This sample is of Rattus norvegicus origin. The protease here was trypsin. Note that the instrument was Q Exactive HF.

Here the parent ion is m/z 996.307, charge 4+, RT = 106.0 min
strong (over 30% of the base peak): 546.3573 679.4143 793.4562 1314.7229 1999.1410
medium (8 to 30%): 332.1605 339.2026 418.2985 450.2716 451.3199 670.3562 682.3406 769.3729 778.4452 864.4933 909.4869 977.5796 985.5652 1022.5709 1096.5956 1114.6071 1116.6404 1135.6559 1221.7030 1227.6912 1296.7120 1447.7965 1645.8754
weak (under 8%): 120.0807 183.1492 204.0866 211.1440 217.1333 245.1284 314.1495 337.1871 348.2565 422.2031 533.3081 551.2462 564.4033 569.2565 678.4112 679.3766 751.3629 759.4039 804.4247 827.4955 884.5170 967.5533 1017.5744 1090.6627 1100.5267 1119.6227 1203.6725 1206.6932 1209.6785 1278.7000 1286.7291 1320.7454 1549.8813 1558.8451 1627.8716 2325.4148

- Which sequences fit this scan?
  * [+304.2071]-LQPPSGTELSPFSPIQPPAAITQVMLLANPMK[+304.2071], probability 99%

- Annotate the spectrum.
  679.4143: y3, 546.3573: b2, 1314.7229: b10, 1999.1410: y16, 793.4562: y4, 451.3199: y1, 864.4933: y5, 1227.6912: b9, 1114.6071: b8, 670.3562: internal PFSPIQ, 1296.7120: b10-H2O, 332.1605: internal SPF, 977.5796: y6, 339.2026: internal PIQ, 1096.5956: b8-H2O, 418.2985: b1, 450.2716: internal PPAAI, 1221.7030: y8, 1645.8754: b13, 985.5652: b7, 183.1492: internal PI-CO, 337.1871: internal PPAA, 569.2565: internal PPSGTE, 217.1333: internal PF-CO, 245.1284: internal PF, 1203.6725: y20-H2O++, 1090.6627: y7, 967.5533: b7-H2O, 120.0807: immonium F, 827.4955: b5, 1558.8451: b12, 314.1495: internal SPF-H2O, 1286.7291: a10, 211.1440: internal PI, 884.5170: b6, 1549.8813: y11, 1209.6785: b9-H2O, 533.3081: internal PIQPP, 1627.8716: b13-H2O